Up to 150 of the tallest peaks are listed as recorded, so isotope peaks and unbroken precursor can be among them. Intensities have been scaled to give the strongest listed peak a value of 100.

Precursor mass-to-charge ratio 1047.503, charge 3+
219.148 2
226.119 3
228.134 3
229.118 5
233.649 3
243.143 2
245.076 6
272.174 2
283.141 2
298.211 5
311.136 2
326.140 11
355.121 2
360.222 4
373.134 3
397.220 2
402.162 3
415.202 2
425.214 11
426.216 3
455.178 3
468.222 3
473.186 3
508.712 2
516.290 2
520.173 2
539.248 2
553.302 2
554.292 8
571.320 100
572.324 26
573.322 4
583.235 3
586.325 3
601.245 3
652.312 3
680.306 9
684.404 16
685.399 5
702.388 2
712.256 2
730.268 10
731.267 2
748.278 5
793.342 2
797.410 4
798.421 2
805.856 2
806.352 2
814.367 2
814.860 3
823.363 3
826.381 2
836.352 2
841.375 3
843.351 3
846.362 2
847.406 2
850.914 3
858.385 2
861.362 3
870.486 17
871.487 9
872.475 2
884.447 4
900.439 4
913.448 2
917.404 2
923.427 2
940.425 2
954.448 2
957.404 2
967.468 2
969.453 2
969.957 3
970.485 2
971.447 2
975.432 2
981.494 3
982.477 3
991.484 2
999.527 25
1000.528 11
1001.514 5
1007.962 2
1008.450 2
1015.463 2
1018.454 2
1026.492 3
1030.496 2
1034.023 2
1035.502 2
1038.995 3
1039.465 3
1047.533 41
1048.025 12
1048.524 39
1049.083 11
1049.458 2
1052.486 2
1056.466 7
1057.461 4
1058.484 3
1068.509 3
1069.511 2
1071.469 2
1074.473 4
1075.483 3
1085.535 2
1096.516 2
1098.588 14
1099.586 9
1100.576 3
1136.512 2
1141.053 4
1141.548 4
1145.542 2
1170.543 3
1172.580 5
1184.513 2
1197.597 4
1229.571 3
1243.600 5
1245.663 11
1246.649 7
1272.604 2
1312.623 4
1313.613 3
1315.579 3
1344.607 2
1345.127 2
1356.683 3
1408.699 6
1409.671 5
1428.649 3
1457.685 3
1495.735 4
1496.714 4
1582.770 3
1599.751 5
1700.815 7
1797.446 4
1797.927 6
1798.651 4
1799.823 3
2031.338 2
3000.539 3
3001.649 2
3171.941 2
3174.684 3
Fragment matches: 571.32 [y5+]; 572.32 [y5+ 13C]; 999.53 [y8+]; 870.49 [y7+]; 684.40 [y6+]; 1098.59 [y9+]; 1000.53 [y8+ 13C]; 1245.66 [y10+]; 425.21 [internal-PNNV]; 326.14 [b3-H2O+]; 730.27 [b6-H2O+]; 871.49 [y7+ 13C]; 1099.59 [y9+ 13C]; 554.29 [y5-NH3+]; 1056.47 [b9-H2O+]; 245.08 [internal-DE]; 1408.70 [y11+]; 229.12 [b2+]; 748.28 [b6+]; 1074.47 [b9+]; 1057.46 [b9-H2O+ 13C]; 360.22 [y3+]; 573.32 [y5+ 13C2]; 1495.74 [y12+]; 861.36 [b7+]; 1075.48 [b9+ 13C]; 373.13 [internal-DEQ]; 583.24 [b5-H2O+]; 981.49 [y8-H2O+]; 228.13 [internal-LN]; 1582.77 [y13+]; 843.35 [b7-H2O+]; 455.18 [b4-H2O+]; 601.25 [b5+]; 823.36 [b14++]; 982.48 [y8-NH3+]; 426.22 [internal-PNNV 13C]; 473.19 [b4+]; 814.86 [b14-NH3++]; 731.27 [b6-H2O+ 13C]; 397.22 [internal-WIP]; 243.14 [internal-NK]; 1184.51 [b10-H2O+]; 957.40 [b8-H2O+]; 311.14 [internal-YF]; 858.39 [b15-NH3++]; 283.14 [internal-YF-CO]; 355.12 [internal-DEQ-H2O]; 814.37 [b14-H2O++]; 1071.47 [b18++]; 1034.02 [y17++]; 539.25 [internal-YFVE]
Assignment: EVDEQM[Oxidation]LNVQNKNSSYFVEWIPNNVK, probability 99%
Molecular formula: C138H210N36O46S
Intensity explained: 51%

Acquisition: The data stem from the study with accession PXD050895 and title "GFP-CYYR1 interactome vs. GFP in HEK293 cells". Source organism: Homo sapiens. Conditions of this sample: strain: HEK293; material: cell lysate; extract: GFP-Trap affinity pull-down. Digestion was done with trypsin. Which instrument and fragmentation? Q Exactive HF-X and HCD.